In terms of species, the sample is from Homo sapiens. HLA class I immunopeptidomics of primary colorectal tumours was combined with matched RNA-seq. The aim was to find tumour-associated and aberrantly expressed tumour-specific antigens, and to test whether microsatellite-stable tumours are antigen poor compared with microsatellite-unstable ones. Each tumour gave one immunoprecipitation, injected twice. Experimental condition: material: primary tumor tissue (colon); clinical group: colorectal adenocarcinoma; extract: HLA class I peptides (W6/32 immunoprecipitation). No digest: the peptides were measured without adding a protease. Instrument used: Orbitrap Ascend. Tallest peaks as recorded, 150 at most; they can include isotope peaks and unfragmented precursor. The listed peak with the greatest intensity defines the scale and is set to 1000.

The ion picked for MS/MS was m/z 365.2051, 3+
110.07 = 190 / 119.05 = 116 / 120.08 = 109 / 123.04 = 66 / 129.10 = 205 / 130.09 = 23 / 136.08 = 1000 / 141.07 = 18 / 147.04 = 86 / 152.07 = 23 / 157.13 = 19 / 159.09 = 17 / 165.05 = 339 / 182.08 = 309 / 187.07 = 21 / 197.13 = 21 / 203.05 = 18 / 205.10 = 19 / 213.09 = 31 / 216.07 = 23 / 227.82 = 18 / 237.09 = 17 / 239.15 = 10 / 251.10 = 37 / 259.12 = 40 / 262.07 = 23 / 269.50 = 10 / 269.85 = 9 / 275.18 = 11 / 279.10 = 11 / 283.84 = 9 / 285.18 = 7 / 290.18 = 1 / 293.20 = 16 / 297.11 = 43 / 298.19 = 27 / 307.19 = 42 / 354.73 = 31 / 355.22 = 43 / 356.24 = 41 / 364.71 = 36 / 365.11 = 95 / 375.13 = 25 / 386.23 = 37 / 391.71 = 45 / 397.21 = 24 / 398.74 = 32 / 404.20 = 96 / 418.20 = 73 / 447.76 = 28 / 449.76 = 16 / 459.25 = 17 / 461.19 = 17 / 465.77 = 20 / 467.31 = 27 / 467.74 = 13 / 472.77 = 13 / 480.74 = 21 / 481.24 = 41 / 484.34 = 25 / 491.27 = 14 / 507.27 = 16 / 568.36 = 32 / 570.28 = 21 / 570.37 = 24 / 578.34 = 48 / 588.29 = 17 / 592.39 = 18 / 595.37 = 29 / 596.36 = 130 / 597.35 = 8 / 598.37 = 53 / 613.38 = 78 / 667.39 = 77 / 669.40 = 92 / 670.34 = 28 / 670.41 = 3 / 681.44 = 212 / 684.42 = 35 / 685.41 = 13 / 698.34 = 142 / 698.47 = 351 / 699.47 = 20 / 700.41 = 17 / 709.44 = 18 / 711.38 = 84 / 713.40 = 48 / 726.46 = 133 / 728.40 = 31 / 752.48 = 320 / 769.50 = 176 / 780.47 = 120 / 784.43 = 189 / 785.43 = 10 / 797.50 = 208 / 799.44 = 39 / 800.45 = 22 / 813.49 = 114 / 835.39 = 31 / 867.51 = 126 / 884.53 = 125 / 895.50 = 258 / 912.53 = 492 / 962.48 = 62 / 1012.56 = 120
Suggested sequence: KARKEIADY - 0.99
Theoretical neutral mass: 1092.5928 Da; Precursor error: +0.7 ppm; Bond coverage: 6 of 8; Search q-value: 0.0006; Organism: Homo sapiens
Labelled peaks: 182.08 = y1, 297.11 = y2, 356.24 = b3, 484.34 = b4, 613.38 = b5, 307.19 = b5(2+), 726.46 = b6, 797.50 = b7, 912.53 = b8, 279.10 = y2-H2O, 467.31 = b4-NH3, 595.37 = b5-H2O, 596.36 = b5-NH3, 298.19 = b5-H2O(2+), 709.44 = b6-NH3, 354.73 = b6-H2O(2+), 355.22 = b6-NH3(2+), 780.47 = b7-NH3, 895.50 = b8-NH3, 447.76 = b8-H2O(2+), 698.47 = a6, 769.50 = a7, 884.53 = a8, 136.08 = immonium Y, 699.47 = a6 isotope